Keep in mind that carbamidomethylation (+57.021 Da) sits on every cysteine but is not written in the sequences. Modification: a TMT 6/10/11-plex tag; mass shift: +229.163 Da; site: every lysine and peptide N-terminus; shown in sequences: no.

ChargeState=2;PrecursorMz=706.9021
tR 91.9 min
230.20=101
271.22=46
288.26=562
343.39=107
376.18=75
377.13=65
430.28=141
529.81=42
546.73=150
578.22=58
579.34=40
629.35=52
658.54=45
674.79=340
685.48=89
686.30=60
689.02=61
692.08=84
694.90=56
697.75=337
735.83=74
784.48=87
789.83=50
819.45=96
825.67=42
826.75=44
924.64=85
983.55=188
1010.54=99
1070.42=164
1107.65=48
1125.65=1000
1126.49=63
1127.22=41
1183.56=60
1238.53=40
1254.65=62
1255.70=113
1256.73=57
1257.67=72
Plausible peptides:
1. LSPGLSPEDIR | 0.99
Molecular formula: C59[13C]4H106N15[15N]O20
Protein match: Nucleoprotein TPR (PAPYR_10645, A0ABQ8U850)
Protein positions: 80-90
Precursor neutral mass: 1411.790 Da
Annotated peaks:
230.20=101 [?]
271.22=46 [y2-NH3]
288.26=562 [y2]
343.39=107 [b1]
376.18=75 [?]
377.13=65 [?]
430.28=141 [b2]
529.81=42 [?]
546.73=150 [?]
578.22=58 [?]
579.34=40 [?]
629.35=52 [y5]
658.54=45 [?]
674.79=340 [?]
685.48=89 [?]
686.30=60 [?]
689.02=61 [?]
692.08=84 [?]
694.90=56 [?]
697.75=337 [prec-H2O^2+]
735.83=74 [?]
784.48=87 [b6]
789.83=50 [?]
819.45=96 [?]
825.67=42 [?]
826.75=44 [?]
924.64=85 [?]
983.55=188 [y9]
1010.54=99 [b8]
1070.42=164 [y10]
1107.65=48 [b9-H2O]
1125.65=1000 [b9]
1126.49=63 [b9 isotope]
1127.22=41 [?]
1183.56=60 [?]
1238.53=40 [?]
1254.65=62 [?]
1255.70=113 [?]
1256.73=57 [?]
1257.67=72 [?]

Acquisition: Sample from Paratrimastix pyriformis. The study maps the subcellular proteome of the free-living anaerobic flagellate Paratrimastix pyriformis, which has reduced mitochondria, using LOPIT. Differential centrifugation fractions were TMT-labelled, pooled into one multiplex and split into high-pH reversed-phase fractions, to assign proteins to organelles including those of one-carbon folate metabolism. The peptides result from digestion with trypsin. Mass spectrometer: Orbitrap Fusion. Fragmentation method: CID. Fragment m/z values are accurate only to about 0.5.